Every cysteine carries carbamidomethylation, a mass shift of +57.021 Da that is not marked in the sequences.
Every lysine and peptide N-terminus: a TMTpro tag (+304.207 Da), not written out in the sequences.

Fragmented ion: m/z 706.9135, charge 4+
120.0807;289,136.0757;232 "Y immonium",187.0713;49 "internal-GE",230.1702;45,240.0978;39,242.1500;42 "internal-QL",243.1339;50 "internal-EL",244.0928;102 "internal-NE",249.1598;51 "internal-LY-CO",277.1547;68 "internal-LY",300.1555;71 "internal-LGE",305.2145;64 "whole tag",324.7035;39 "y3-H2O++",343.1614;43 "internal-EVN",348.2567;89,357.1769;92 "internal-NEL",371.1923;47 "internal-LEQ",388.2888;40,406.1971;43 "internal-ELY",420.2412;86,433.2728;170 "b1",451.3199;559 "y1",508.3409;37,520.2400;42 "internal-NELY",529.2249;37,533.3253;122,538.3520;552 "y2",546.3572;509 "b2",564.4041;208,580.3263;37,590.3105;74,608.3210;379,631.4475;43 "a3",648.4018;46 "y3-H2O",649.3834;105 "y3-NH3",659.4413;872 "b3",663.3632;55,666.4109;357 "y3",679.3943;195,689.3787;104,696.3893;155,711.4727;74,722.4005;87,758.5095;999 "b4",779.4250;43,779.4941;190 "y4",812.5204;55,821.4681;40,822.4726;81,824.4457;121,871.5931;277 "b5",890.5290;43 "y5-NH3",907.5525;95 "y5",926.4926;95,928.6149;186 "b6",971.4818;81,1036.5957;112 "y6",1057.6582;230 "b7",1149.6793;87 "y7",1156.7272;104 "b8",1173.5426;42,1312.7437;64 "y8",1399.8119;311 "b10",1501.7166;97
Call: QLLVLGEVNELYLEQLQSK - 0.99
Precursor error: +0.2 ppm; Explained intensity: 71%; Backbone bonds with an ion: 17 of 18; Protein match: Hamartin (Tsc1, Q9Z136); Location: 851-869; Stretches of unproven order: N9-E10

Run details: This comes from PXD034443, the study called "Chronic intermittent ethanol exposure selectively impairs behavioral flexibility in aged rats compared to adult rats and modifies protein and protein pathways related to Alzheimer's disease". The sample was taken from Rattus norvegicus. Experimental condition: material: hippocampus; time: aged (70 weeks old at start); tmt mix: ethanol gavage and water gavage rats; fraction: 8. Peptides were produced with trypsin as the protease. Spectrometer: Q Exactive HF.